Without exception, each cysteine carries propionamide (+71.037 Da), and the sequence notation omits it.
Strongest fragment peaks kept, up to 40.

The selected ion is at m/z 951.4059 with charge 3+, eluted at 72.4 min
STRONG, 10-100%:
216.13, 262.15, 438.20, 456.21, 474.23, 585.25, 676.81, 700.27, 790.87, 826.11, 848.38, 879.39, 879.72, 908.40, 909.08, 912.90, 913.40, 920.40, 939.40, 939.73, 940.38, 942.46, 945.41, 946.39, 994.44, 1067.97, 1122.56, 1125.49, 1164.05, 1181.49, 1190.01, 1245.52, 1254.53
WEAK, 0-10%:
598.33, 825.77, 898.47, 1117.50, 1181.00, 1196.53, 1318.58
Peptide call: ESKEEDFYEDLDRFEENGTQESR
Est. probability: 99%
PTMs: none
Chemical formula: C119H174N32O50
Monoisotopic mass: 2851.2057 Da
Error: -3.4 ppm
Protein: Guanylate cyclase soluble subunit beta-1 (GUCY1B1, Q02153)
Organism: Homo sapiens
Measured neutral mass: 2851.196 Da
Order taken from the database: L11-D12, F14-E15, E16-E21, S22-R23
Assignments: 262.15 [y2] | 920.40 [y8] | 1196.53 [y10] | 676.81 [y11²⁺] | 790.87 [y13²⁺] | 848.38 [y14²⁺] | 912.90 [y15²⁺] | 994.44 [y16²⁺] | 1067.97 [y17²⁺] | 1125.49 [y18²⁺] | 1190.01 [y19²⁺] | 1254.53 [y20²⁺] | 1318.58 [y21²⁺] | 879.39 [y21³⁺] | 908.40 [y22³⁺] | 474.23 [b4] | 1181.00 [y19-H2O²⁺] | 1181.49 [y19-NH3²⁺] | 1245.52 [y20-H2O²⁺] | 456.21 [b4-H2O] | 585.25 [b5-H2O] | 700.27 [b6-H2O] | 945.41 [precursor-H2O³⁺] | 216.13 [int SK] | 879.72 [y21³⁺ isotope] | 913.40 [y15²⁺ isotope]

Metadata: organism=Homo sapiens. The sample: material: anti-Flag immunoprecipitate from whole-cell lysate; extract: Flag affinity pull-down, SDS-PAGE gel bands. Protein cleavage by trypsin. The measurements used Q Exactive HF as the mass spectrometer and HCD for fragmentation.